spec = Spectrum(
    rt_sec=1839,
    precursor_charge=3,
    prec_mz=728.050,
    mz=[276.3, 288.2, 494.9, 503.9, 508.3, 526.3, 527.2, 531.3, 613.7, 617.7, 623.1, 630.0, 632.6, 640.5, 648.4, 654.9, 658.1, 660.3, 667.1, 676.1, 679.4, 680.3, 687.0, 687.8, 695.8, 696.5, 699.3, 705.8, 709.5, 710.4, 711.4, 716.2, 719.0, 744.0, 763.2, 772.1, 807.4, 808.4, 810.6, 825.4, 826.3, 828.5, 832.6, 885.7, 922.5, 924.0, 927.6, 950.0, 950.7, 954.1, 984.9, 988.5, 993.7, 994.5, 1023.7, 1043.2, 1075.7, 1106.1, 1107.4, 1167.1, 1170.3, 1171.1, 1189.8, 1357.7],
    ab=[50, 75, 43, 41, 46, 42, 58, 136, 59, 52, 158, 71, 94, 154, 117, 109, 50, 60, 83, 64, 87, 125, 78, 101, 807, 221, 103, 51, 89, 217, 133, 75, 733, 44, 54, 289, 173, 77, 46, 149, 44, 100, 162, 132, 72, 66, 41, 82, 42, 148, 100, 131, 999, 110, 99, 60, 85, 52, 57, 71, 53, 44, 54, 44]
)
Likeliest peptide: PVSENLGKPANSGVVTQLDEK - 99%
Mods: none
Elemental formula: C93H156N26O34
Theoretical neutral mass: 2181.1277 Da
Cleavages seen: 13 of 20
Protein match: Carboxylic ester hydrolase (BN1708_010255, A0A0G4KPQ8)
Taxon: Verticillium longisporum
Precursor neutral mass: 2181.128 Da
What each peak is: 276.3 is y2, 494.9 is y9^2, 632.6 is y5, 640.5 is b6, 667.1 is b14-H2O^2, 676.1 is b14^2, 679.4 is y13^2 or b7-H2O, 680.3 is b7-NH3, 695.8 is y20^3, 772.1 is y15^2, 807.4 is b8-H2O, 808.4 is b8-H2O isotope, 825.4 is b8, 826.3 is b8 isotope, 828.5 is y16^2, 832.6 is y7, 885.7 is y17^2, 922.5 is b9, 950.0 is y18^2, 954.1 is b19^2, 988.5 is y9, 993.7 is b10 or y19^2, 1043.2 is y20^2, 1075.7 is y10, 1189.8 is y11, 1357.7 is y13

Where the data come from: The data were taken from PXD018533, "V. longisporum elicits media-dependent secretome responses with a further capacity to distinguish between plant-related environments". The material is from Verticillium longisporum. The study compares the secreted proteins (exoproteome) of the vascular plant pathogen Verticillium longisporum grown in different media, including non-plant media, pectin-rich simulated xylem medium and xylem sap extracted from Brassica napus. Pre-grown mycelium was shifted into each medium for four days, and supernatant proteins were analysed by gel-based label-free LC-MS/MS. Sample conditions: strain: Vl43; material: culture supernatant (exoproteome); medium: simulated xylem medium; time: 4 days in test medium after 4 days pre-culture. Digestion of the proteins employed trypsin. Instrument used: LTQ Orbitrap Velos. Fragmentation used: CID. Fragments were measured at unit resolution, so match them within 0.5 m/z.